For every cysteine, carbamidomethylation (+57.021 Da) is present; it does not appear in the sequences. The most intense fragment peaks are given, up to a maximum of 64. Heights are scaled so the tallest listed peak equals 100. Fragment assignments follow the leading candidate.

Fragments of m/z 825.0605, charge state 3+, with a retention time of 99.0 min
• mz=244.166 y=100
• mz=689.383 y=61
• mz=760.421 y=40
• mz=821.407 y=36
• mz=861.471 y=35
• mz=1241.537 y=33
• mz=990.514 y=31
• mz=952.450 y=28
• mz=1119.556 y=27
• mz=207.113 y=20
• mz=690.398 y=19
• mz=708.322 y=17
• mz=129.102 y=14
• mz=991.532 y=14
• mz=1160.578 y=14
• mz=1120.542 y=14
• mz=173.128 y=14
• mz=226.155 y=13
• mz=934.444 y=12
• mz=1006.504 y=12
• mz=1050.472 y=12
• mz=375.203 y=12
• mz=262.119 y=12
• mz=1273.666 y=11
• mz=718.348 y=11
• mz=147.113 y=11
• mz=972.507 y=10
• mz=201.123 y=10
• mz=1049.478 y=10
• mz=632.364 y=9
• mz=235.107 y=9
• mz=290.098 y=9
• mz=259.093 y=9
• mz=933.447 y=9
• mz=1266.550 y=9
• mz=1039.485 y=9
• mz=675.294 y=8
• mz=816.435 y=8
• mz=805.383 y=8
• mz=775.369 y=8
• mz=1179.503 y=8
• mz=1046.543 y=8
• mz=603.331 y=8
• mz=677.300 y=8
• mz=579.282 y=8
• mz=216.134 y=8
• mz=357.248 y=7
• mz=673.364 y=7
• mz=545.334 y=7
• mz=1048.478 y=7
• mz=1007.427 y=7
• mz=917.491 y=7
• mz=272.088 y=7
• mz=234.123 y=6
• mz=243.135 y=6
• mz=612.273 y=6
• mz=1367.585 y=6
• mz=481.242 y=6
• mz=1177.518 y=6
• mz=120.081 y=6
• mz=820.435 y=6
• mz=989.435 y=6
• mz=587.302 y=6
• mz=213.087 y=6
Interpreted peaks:
y1 147.113
y2 244.166
y3 357.248
y5 545.334
y6 632.364
y7 689.383
y8 760.421
y9 861.471
y10 990.514
y11 1119.556
b2 235.107
b5 579.282
b6 708.322
b7 821.407
b8 952.450
b9 1039.485
b11 1241.537
y1-H2O 129.102
y2-H2O 226.155
y10-H2O 972.507
b8-H2O 934.444
b11-H2O^2 612.273
b20-NH3^2 1050.472
a2 207.113
int SI-CO 173.128
int SI 201.123
int SK 216.134
int EL 243.135
int EE 259.093
int SSD-H2O 272.088
int SSD 290.098
immonium F 120.081
Suggested sequence: SFSKEELMSSDLEETAGSTSIPK
Est. probability: 0.99
Also possible: none found
Precursor mass error: +0.8 ppm
Share of listed intensity explained: 68%
Bonds covered: 17 of 22
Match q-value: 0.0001
Protein: Nucleolar protein 56 (NOP56, O00567)
Location: 511-533
Order not fixed by the main ion series: S1-F2, S3-E5, S10-D11, T19-S20

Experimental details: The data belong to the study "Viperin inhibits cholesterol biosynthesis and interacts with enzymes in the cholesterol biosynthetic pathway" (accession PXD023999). The sample material stems from Homo sapiens. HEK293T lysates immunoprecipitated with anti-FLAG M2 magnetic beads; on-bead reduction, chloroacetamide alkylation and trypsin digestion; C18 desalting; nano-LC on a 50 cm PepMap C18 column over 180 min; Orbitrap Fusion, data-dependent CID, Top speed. Proteins were digested with trypsin. Peptides were fragmented with HCD and the spectra were recorded on Orbitrap Fusion.